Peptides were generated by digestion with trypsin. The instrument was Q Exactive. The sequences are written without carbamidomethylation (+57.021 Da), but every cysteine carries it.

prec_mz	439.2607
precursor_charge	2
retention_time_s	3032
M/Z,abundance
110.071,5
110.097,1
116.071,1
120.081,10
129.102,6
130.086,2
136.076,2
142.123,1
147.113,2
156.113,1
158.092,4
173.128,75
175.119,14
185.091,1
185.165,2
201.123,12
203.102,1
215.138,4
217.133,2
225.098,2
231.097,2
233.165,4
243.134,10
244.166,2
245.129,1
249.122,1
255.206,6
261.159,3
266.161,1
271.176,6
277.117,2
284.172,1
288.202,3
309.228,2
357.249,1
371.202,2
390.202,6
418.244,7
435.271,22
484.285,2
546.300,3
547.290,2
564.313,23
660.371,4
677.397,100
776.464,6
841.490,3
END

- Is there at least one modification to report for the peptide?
  No, nothing to report.

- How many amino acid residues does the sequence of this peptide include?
  It contains 7 residues.

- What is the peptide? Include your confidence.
  TVLEFLR (secure, 99%)

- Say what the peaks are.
  - y5, 677.397
- a2, 173.128
- y4, 564.313
- y3, 435.271
- y1, 175.119
- b2, 201.123
- LE internal, 243.134
- imm(F), 120.081
- y3-NH3, 418.244
- LEF internal, 390.202
- y2-NH3, 271.176
- y6, 776.464
- LE-CO internal, 215.138
- y5-NH3, 660.371
- y1-NH3, 158.092
- FL-CO internal, 233.165
- y4-H2O, 546.300
- FL internal, 261.159
- y2, 288.202
- EF internal, 277.117
- y4-NH3, 547.290
- EF-CO internal, 249.122